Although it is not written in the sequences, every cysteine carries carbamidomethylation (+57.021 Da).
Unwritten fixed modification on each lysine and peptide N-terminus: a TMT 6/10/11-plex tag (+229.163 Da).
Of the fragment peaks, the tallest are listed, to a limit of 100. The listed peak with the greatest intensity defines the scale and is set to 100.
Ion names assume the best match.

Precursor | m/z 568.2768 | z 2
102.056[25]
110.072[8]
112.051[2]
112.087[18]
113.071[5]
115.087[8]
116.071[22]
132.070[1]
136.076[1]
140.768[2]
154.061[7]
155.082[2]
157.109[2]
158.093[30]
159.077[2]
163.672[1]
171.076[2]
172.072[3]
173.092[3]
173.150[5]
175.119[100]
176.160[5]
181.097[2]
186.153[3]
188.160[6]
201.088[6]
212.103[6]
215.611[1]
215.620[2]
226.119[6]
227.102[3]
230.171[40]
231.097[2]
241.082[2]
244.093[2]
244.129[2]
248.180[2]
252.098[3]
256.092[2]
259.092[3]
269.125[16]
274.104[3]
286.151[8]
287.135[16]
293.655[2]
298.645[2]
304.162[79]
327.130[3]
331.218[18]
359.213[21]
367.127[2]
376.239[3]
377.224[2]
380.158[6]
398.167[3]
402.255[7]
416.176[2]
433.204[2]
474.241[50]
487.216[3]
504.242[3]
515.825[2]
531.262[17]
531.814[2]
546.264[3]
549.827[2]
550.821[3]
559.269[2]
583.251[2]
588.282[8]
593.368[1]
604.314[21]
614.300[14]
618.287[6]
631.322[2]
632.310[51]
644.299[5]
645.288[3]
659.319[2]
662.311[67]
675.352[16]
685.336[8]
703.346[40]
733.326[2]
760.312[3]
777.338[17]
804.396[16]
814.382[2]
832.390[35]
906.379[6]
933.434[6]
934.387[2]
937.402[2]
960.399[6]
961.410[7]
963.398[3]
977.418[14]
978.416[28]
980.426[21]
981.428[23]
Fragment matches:
m/z 175.119: y1+
m/z 304.162: y2+
m/z 433.204: y3+
m/z 504.242: y4+
m/z 662.311: y6+
m/z 777.338: y7+
m/z 359.213: b1+
m/z 474.241: b2+
m/z 531.262: b3+
m/z 632.310: b4+
m/z 703.346: b5+
m/z 832.390: b6+
m/z 157.109: y1-H2O+
m/z 158.093: y1-NH3+
m/z 286.151: y2-H2O+
m/z 287.135: y2-NH3+
m/z 416.176: y3-NH3+
m/z 487.216: y4-NH3+
m/z 644.299: y6-H2O+
m/z 645.288: y6-NH3+
m/z 760.312: y7-NH3+
m/z 614.300: b4-H2O+
m/z 685.336: b5-H2O+
m/z 814.382: b6-H2O+
m/z 331.218: a1+
m/z 604.314: a4+
m/z 675.352: a5+
m/z 804.396: a6+
m/z 559.269: parent-H2O++
m/z 155.082: internal TA-H2O
m/z 159.077: internal GT
m/z 173.092: internal TA
m/z 201.088: internal AE
m/z 231.097: internal EE-CO
m/z 241.082: internal EE-H2O
m/z 256.092: internal DGT-H2O
m/z 259.092: internal EE
m/z 274.104: internal DGT
m/z 102.056: Imm-E
m/z 112.087: Imm-R-NH3
m/z 230.171: intact tag
Candidate: EDGTAEER
Estimated probability: 99%
Next best: none found
PTMs: only the fixed ones; Theoretical neutral mass: 1134.5356 Da; Precursor mass error: +3.0 ppm; Explained intensity: 71%; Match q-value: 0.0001; From protein: GPI-anchor transamidase (Pigk, Q9CXY9); Residues: 332-339; Protein's organism: Mus musculus; Neutral mass: 1134.539 Da; Order not shown by the fragments: none

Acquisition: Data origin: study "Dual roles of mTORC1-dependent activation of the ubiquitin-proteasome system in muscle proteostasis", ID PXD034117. Species sampled: Mus musculus. Experimental condition: material: skeletal muscle. Digestion: trypsin. The data come from Q Exactive HF.